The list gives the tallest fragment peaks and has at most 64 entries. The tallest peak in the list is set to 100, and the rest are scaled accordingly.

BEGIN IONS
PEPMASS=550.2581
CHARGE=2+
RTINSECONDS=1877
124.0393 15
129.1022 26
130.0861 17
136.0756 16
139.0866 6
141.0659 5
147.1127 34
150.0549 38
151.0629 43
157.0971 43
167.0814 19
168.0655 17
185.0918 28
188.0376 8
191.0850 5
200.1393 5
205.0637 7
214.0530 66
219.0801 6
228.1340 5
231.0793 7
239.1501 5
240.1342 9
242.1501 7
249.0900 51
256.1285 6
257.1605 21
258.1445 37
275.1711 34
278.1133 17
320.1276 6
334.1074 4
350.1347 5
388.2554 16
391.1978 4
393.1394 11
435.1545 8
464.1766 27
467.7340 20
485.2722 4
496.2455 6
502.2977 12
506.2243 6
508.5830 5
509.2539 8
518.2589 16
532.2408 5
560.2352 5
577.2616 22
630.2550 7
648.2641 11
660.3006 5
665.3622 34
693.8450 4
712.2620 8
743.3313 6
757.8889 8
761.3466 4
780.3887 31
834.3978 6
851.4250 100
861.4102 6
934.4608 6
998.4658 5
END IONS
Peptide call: TM(+15.99)ADYNIQK
How sure: confident
Molecular formula: C46H74N12O17S | Theoretical neutral mass: 1098.5016 Da | Matched intensity: 63% | Bond coverage: 8 of 8 | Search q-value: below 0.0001 | Precursor neutral mass: 1098.502 Da
Annotation: 129.1022 -> y1-H2O+; 130.0861 -> y1-NH3+; 136.0756 -> imm. Y; 147.1127 -> y1+; 185.0918 -> b2-CH4SO+; 191.0850 -> int M(+15.99)A-CO; 200.1393 -> int NI-CO; 219.0801 -> int M(+15.99)A; 228.1340 -> int NI; 231.0793 -> b2-H2O+; 242.1501 -> int IQ; 249.0900 -> b2+; 256.1285 -> b3-CH4SO+; 257.1605 -> y2-H2O+; 258.1445 -> y2-NH3+; 275.1711 -> y2+; 278.1133 -> int YN; 320.1276 -> b3+; 334.1074 -> int M(+15.99)AD; 350.1347 -> int ADY; 388.2554 -> y3+; 391.1978 -> int YNI; 393.1394 -> int DYN; 435.1545 -> b4+; 464.1766 -> int ADYN; 485.2722 -> y4-NH3+; 502.2977 -> y4+; 506.2243 -> int DYNI; 518.2589 -> p-CH4SO++; 648.2641 -> b6-CH4SO+; 665.3622 -> y5+; 712.2620 -> b6+; 761.3466 -> b7-CH4SO+; 780.3887 -> y6+; 834.3978 -> y7-NH3+; 851.4250 -> y7+; 934.4608 -> y8-CH4SO+; 998.4658 -> y8+

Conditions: The peptides come from proteins digested with trypsin. Spectra were acquired by HCD fragmentation; the instrument was Orbitrap Exploris 480.